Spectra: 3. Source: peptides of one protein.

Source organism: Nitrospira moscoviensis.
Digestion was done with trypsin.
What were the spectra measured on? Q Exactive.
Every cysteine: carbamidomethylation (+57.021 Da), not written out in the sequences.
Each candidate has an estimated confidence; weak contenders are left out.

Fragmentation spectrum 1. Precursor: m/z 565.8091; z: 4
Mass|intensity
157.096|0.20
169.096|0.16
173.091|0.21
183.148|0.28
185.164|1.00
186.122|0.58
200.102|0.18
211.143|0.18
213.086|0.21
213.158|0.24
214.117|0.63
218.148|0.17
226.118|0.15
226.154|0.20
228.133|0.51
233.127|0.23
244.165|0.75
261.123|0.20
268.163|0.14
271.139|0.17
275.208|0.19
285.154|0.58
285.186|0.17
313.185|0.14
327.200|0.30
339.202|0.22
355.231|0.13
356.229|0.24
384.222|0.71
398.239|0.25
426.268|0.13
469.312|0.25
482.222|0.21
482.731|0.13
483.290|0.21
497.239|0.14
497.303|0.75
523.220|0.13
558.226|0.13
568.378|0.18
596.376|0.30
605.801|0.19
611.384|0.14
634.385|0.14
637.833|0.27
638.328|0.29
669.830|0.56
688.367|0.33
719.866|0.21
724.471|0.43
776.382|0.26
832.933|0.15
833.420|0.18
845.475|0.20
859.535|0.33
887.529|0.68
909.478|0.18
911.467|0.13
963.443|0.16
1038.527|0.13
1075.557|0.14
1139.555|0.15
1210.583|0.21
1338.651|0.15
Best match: IVGGVAVINVGAATETEM[Oxidation]KEKK
ID confidence: 99%
Marked peaks: {"a2": 185.164, "b6": 497.303, "internal INVG": 384.222, "internal VGG": 214.117, "internal GGVA": 285.154, "y12++": 669.830, "internal GVA": 228.133, "b7": 596.376, "b4": 327.200, "y12-CH4SO++": 637.833, "y14++": 776.382, "internal AVIN": 398.239, "a6": 469.312, "b2": 213.158, "y10": 1210.583, "y2": 275.208, "y10++": 605.801, "y7": 909.478, "a7": 568.378, "internal GAA": 200.102, "internal NVG": 271.139, "y15++": 832.933, "y9": 1139.555, "y12": 1338.651, "internal VGGV": 313.185, "y9-CH4SO": 1075.557, "b5": 426.268, "y8": 1038.527}

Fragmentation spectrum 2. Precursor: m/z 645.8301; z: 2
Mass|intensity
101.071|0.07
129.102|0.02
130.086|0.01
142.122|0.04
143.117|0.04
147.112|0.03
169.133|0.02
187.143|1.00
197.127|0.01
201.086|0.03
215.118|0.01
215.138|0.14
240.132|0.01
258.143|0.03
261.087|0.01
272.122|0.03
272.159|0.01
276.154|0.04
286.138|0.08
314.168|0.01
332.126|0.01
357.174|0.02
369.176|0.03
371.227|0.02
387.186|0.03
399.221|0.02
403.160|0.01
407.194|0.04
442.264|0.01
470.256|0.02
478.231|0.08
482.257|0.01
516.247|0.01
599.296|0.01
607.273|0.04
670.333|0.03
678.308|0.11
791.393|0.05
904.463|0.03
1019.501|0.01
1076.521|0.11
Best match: TIGDLIAEAMEK
ID confidence: 99%
Marked peaks: {"a2": 187.143, "b2": 215.138, "y10": 1076.521, "y6": 678.308, "internal IGD": 286.138, "y4": 478.231, "y7": 791.393, "y5": 607.273, "y3": 407.194, "y2": 276.154, "b4": 387.186, "y2-H2O": 258.143, "b4-H2O": 369.176, "internal AEA": 272.122, "y1": 147.112, "internal AE": 201.086, "internal IGDL": 399.221, "y1-H2O": 129.102, "b5-H2O": 482.257, "b3": 272.159, "internal EAM": 332.126, "y9": 1019.501, "internal ME": 261.087, "internal IAE": 314.168, "y1-NH3": 130.086, "internal AEAM": 403.160, "b2-H2O": 197.127}

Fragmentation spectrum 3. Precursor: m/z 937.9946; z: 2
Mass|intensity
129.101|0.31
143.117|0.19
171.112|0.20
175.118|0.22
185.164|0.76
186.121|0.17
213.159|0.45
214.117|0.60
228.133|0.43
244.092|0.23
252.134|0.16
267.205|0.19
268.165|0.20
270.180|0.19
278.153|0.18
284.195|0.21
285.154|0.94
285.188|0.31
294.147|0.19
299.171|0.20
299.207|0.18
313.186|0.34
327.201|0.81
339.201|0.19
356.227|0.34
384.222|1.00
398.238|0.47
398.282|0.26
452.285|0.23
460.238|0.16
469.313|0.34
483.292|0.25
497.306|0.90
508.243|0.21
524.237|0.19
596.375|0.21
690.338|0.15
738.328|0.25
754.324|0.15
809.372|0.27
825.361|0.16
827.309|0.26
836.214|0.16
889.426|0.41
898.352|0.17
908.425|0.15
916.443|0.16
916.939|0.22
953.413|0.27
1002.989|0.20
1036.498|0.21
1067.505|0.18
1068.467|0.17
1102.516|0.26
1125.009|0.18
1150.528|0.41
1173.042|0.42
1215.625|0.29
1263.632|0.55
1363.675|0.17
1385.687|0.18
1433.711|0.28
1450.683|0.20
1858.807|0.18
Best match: IVGGVAVINVGAATETEM[Oxidation]K
ID confidence: 98%
Marked peaks: {"internal INVG": 384.222, "internal GGVA": 285.154, "b6": 497.306, "b4": 327.201, "a2": 185.164, "internal VGG": 214.117, "internal AVIN": 398.238, "b2": 213.159, "internal GVA": 228.133, "y9-CH4SO": 889.426, "internal VGGV": 313.186, "a6": 469.313, "y1-H2O": 129.101, "y9": 953.413, "b7": 596.375, "internal AVI": 284.195, "internal VGAA": 299.171, "y4": 524.237, "b3": 270.180, "y2": 294.147, "a4": 299.207, "y4-CH4SO": 460.238, "y7": 825.361, "y6": 754.324}

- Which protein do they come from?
  Chaperonin GroEL (groEL, A0A0K2G9S5).

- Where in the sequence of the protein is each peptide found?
  TIGDLIAEAMEK (156-167), IVGGVAVINVGAATETEMK (371-389), IVGGVAVINVGAATETEMKEKK (371-392).

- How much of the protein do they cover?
  Coverage 6% (34/545 residues).